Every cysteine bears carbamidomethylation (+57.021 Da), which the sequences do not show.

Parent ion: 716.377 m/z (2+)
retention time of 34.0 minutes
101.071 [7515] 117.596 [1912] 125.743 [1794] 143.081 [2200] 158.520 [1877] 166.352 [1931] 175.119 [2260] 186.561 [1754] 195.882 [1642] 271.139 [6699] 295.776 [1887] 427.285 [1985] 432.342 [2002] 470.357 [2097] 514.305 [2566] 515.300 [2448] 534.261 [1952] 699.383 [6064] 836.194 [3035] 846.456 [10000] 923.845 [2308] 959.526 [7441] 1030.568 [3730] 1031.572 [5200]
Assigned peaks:
846.456	y7
101.071	imm. Q
959.526	y8
271.139	b3
699.383	y6
1030.568	y9
514.305	y4
175.119	y1
143.081	b2
Suggested sequence: AAQMALFGQPNKR
Reliability: 0.99
PTMs: none
Formula: C62H102N20O17S
Calculated monoisotopic mass: 1430.7453 Da
Source protein: Type 2 DNA topoisomerase 6 subunit B (top6B, A0A0K2GCK6)
Taxon: Nitrospira moscoviensis
Observed mass: 1430.739 Da
Order not shown by the fragments: G8-Q9, P10-K12

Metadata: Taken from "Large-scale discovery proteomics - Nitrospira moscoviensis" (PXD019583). This sample is of Nitrospira moscoviensis origin. Conditions of this sample: run type: fraction series; strain: M-1; genome: NZ_CP011801.1; material: cells; medium: NOB mineral salts medium with nitrite; setting: membrane bioreactor, steady state; extract: soluble protein fraction, high pH reversed-phase fractionated; fraction: high pH fraction 7. Proteolysis: trypsin. Spectrometer: Q Exactive.